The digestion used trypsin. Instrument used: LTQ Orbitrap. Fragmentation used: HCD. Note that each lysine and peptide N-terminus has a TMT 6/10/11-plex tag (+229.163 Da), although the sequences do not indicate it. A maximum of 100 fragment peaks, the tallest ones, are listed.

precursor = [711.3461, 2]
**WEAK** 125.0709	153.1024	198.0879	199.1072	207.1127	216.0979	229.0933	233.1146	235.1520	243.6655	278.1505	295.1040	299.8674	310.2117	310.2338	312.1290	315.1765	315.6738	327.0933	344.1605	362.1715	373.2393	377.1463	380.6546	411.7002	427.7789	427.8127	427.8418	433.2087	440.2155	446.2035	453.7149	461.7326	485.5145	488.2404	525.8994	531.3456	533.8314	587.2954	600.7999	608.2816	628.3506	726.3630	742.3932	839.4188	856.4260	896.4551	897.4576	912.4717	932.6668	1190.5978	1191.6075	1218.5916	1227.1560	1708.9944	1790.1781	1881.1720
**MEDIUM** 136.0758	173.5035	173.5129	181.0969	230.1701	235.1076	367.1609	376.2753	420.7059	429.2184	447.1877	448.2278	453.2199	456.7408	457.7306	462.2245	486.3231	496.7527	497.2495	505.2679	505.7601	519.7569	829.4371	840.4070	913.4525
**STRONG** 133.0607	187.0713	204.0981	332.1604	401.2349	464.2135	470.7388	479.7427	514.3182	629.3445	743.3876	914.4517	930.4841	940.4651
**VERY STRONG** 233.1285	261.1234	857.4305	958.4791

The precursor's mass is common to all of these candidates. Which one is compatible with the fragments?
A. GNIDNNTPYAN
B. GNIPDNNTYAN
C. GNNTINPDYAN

Answer: A
Compare the matched b and y ions: 11 for A, 6 for B and 5 for C.

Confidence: 0.99
Assignments:
133.0607 → y1
136.0758 → Y immonium
181.0969 → internal-TP-H2O
187.0713 → y2-NH3
198.0879 → internal-NT-H2O
199.1072 → internal-TP
204.0981 → y2
207.1127 → internal-YA-CO
216.0979 → internal-NT
229.0933 → internal-NN
230.1701 → tag ion
233.1285 → internal-PY-CO
235.1076 → internal-YA
261.1234 → internal-PY
332.1604 → internal-PYA
344.1605 → internal-TPY-H2O
362.1715 → internal-TPY
367.1609 → y3
373.2393 → a2
401.2349 → b2
433.2087 → internal-TPYA
446.2035 → y4-H2O
447.1877 → y4-NH3
464.2135 → y4
486.3231 → a3
514.3182 → b3
629.3445 → b4
726.3630 → b5-NH3
743.3876 → b5
829.4371 → a6
839.4188 → b6-H2O
840.4070 → b6-NH3
857.4305 → b6
930.4841 → a7
940.4651 → b7-H2O
958.4791 → b7
1190.5978 → a9
1191.6075 → a9 13C
1218.5916 → b9